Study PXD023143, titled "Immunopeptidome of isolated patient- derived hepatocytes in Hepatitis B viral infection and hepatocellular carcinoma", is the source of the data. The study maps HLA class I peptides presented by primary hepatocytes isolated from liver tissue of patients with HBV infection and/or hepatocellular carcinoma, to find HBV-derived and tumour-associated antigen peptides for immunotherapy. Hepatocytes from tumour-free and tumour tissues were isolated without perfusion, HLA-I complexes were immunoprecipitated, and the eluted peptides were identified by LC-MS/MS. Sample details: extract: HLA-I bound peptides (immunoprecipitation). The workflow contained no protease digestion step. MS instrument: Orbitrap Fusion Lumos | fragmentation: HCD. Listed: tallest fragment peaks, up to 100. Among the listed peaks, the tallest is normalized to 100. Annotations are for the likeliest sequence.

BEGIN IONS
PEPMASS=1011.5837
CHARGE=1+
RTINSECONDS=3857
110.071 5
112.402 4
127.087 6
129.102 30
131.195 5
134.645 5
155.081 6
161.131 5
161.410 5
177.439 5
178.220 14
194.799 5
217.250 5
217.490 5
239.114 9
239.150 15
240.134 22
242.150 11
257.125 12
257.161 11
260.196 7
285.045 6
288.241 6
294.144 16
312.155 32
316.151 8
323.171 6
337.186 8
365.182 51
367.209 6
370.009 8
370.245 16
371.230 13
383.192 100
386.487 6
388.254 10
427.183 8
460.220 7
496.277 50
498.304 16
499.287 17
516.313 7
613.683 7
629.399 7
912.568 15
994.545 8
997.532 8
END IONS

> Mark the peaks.
y2 = 260.196; y3 = 388.254; y4 = 516.313; y5 = 629.399; b3 = 312.155; b4 = 383.192; b5 = 496.277; y3-H2O = 370.245; y4-H2O = 498.304; y4-NH3 = 499.287; b4-H2O = 365.182; internal LQ = 242.150; internal QQ = 257.125; internal QK = 257.161

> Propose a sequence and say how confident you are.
{"[Gln->pyro-Glu]-QVTALQQKI": "very high, 99%"}